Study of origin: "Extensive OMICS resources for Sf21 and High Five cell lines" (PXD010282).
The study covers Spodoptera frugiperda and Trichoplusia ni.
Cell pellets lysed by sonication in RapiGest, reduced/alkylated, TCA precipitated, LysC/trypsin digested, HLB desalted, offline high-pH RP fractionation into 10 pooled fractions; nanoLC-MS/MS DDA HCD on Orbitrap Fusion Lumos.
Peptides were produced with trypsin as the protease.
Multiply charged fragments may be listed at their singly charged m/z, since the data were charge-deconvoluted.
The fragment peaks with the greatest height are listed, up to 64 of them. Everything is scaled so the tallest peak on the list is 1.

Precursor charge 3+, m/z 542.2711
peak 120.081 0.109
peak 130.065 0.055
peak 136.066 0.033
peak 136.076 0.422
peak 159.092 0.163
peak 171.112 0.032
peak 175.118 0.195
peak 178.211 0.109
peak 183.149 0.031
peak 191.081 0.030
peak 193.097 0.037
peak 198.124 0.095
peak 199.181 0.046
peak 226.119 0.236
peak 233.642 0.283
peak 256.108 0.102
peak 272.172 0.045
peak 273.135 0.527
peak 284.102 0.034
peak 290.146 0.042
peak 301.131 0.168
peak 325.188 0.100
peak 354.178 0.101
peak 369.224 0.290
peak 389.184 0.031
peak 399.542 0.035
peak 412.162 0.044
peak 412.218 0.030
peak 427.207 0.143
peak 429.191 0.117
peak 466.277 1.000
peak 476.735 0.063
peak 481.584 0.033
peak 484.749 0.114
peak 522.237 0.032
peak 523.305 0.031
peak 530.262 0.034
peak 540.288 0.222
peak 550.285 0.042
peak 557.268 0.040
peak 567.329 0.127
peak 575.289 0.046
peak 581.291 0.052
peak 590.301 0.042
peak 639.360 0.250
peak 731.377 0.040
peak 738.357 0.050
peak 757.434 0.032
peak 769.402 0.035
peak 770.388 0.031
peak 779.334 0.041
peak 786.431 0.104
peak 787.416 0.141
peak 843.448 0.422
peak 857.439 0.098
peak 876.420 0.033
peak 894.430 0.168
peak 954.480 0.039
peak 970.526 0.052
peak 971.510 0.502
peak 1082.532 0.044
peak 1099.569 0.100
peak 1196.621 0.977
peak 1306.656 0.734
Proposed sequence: NWQPQQGFVLHDR (99%)
Modifications: none | Elemental formula: C73H105N23O20 | Monoisotopic mass: 1623.7906 Da | Share of listed intensity explained: 58% | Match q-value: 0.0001 | Protein match: LOW QUALITY PROTEIN: patronin-like (LOC113493110, A0A7E5VEM0) | Position in protein: 1074-1086 | Organism: Trichoplusia ni | Observed mass: 1623.791 Da
Explained peaks:
175.118 y1
290.146 y2
427.207 y3
540.288 y4
639.360 y5
786.431 y6
843.448 y7
971.510 y8
1099.569 y9
550.285 y9(2+)
1196.621 y10
399.542 y10(3+)
301.131 b2
429.191 b3
769.402 y6-NH3
954.480 y8-NH3
1082.532 y9-NH3
590.301 y10-NH3(2+)
1306.656 y11-H2O
284.102 b2-NH3
412.162 b3-NH3
273.135 a2
198.124 internal QP-CO
226.119 internal QP
354.178 internal QPQ
120.081 Imm-F
159.092 Imm-W